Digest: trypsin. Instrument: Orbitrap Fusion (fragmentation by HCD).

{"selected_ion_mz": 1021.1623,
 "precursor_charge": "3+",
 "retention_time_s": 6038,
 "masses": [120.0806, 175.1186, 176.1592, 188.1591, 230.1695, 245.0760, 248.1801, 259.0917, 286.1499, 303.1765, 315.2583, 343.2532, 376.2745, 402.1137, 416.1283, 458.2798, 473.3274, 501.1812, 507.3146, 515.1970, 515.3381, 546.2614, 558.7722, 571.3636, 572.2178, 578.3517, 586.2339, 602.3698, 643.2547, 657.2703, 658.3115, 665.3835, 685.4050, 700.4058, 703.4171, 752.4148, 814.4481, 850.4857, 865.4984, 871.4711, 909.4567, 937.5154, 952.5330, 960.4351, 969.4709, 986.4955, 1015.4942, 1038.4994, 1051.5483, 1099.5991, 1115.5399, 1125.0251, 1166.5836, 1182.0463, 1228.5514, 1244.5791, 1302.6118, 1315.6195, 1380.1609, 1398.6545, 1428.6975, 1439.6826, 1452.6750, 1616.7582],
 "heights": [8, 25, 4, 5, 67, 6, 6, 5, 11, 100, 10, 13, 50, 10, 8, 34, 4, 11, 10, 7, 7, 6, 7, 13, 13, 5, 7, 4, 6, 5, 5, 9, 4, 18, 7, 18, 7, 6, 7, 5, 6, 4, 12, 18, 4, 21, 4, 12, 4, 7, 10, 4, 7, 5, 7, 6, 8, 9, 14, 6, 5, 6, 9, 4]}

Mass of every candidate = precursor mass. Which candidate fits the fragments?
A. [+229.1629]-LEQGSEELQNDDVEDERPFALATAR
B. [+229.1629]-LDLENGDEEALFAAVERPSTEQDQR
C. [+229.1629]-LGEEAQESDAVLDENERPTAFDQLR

B

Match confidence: 0.90
Fragment ions: 120.0806 = immonium F, 175.1186 = y1, 230.1695 = whole tag, 245.0760 = DE internal, 259.0917 = EE internal, 286.1499 = y2-NH3, 303.1765 = y2, 315.2583 = a1, 343.2532 = b1, 458.2798 = b2, 546.2614 = y4, 558.7722 = y9(2+), 571.3636 = b3, 700.4058 = b4, 814.4481 = b5, 871.4711 = b6, 909.4567 = y16(2+), 960.4351 = y8, 969.4709 = b7-NH3, 986.4955 = b7, 1015.4942 = precursor-NH3(3+), 1038.4994 = y18(2+), 1115.5399 = b8, 1228.5514 = y10-NH3, 1244.5791 = b9, 1302.6118 = y23(2+), 1315.6195 = b10, 1380.1609 = b23(2+), 1398.6545 = y12-NH3, 1428.6975 = b11, 1616.7582 = y14-NH3